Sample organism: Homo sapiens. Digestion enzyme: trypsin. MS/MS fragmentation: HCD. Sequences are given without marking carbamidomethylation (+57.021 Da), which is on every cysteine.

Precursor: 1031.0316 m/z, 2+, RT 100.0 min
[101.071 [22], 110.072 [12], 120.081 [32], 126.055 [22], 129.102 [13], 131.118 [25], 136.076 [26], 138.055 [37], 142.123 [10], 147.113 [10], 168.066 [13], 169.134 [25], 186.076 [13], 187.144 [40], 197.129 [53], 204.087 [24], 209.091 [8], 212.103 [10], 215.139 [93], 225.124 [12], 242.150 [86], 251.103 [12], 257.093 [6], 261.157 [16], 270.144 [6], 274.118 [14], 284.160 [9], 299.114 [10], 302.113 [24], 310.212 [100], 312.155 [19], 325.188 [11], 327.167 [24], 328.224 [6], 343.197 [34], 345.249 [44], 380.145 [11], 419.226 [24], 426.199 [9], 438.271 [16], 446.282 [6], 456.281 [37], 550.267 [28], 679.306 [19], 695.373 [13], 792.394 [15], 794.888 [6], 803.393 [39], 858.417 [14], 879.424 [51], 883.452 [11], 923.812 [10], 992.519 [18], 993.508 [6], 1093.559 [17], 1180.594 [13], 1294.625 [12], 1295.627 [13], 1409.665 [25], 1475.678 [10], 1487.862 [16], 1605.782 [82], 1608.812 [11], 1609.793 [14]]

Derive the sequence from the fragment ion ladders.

The precursor has m/z 1031.0316 and charge 2+, which gives a neutral mass of 2060.049 Da.

The y series goes from the C-terminus, and its starting value is water plus a proton (19.018):
y1 147.113: +128.095 = K
y2 261.157: +114.044 = N
y4 419.226: +158.069 = a gap that may be A + S, or G + T (this step gives no order)
y5 550.267: +131.041 = M
y6 679.306: +129.039 = perhaps E
y7 792.394: +113.088 = L/I
y8 879.424: +87.030 = S
y9 992.519: +113.095 = L/I
y10 1093.559: +101.040 = T
y11 1180.594: +87.035 = S
y12 1294.625: +114.031 = N
y13 1409.665: +115.040 = D
y15 1605.782: +196.117 = a gap that may be P + V (this step gives no order)
Remaining mass between the last y ion and MH+: 455.27 = an unread stretch

b series | from N-terminus | start H+ (1.007):
b2 215.139: +214.132 = a gap that may be L/I + T (this step gives no order)
b3 328.224: +113.085 = L/I
b4 456.281: +128.057 = Q

Result: [214.132]LQ[196.117]DNSTLSL[129.039]M[158.069]NK, incomplete where a mass is shown. Mass does not tell L from I, so L stands for either.

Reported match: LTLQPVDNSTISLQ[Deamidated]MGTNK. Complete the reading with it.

LT accounts for the 214.132 gap (calc. 214.132).
PV accounts for the 196.117 gap (calc. 196.121).
Q[Deamidated] accounts for the 129.039 gap (calc. 129.043).
GT accounts for the 158.069 gap (calc. 158.069).
Total: 2060.046 Da calculated, 2060.049 Da from the precursor.

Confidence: 99%
Fragment matches: 101.071 [Q immonium]; 129.102 [y1-H2O]; 147.113 [y1]; 187.144 [a2]; 197.129 [b2-H2O]; 215.139 [b2]; 242.150 [internal LQ]; 261.157 [y2]; 310.212 [b3-H2O]; 312.155 [internal PVD]; 325.188 [internal QPV]; 328.224 [b3]; 343.197 [internal TLQ]; 419.226 [y4]; 426.199 [internal PVDN]; 438.271 [b4-H2O]; 456.281 [b4]; 550.267 [y5]; 679.306 [y6]; 792.394 [y7]; 794.888 [y15-NH3^2]; 803.393 [y15^2]; 858.417 [y16-H2O^2]; 879.424 [y8]; 992.519 [y9]; 1093.559 [y10]; 1180.594 [y11]; 1294.625 [y12]; 1295.627 [y12 M+1]; 1409.665 [y13]; 1605.782 [y15]